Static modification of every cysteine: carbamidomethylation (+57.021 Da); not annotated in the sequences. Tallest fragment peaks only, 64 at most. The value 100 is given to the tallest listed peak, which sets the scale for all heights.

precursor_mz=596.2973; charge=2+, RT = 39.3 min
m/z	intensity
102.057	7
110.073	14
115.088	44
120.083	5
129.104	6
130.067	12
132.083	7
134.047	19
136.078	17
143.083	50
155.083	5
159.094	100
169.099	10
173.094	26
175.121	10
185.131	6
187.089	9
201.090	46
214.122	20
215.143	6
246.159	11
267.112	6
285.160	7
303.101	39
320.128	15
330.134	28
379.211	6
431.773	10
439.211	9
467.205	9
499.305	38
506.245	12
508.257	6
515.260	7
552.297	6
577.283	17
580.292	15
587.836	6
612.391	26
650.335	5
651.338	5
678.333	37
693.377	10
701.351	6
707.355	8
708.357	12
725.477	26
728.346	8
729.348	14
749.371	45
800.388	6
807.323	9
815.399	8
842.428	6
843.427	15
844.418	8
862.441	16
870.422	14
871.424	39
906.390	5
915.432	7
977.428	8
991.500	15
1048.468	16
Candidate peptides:
1. AEELATAMEAR - near certain
Modifications: none
Theoretical neutral mass: 1190.5601 Da
Error: +16.7 ppm
Matched intensity: 24%
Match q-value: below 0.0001
Residues the ladder does not order: A1-E2, M8-E9
Matched peaks: 201.090 -> b2, 749.371 -> y7, 678.333 -> y6, 330.134 -> b3, 173.094 -> a2, 577.283 -> y5, 991.500 -> y9, 506.245 -> y4, 246.159 -> y2, 175.121 -> y1, 102.057 -> imm E
Another precursor seems to contribute: AAAAVHEGYWD [z=2] - 134.047 -> y1, 143.083 -> b2, 214.122 -> b3, 285.160 -> b4, 320.128 -> y2, 650.335 -> b7, 707.355 -> b8, 870.422 -> b9

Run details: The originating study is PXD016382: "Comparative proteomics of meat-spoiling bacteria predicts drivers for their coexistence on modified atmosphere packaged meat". Digest: trypsin. Instrument and fragmentation method: Q Exactive HF-X, HCD.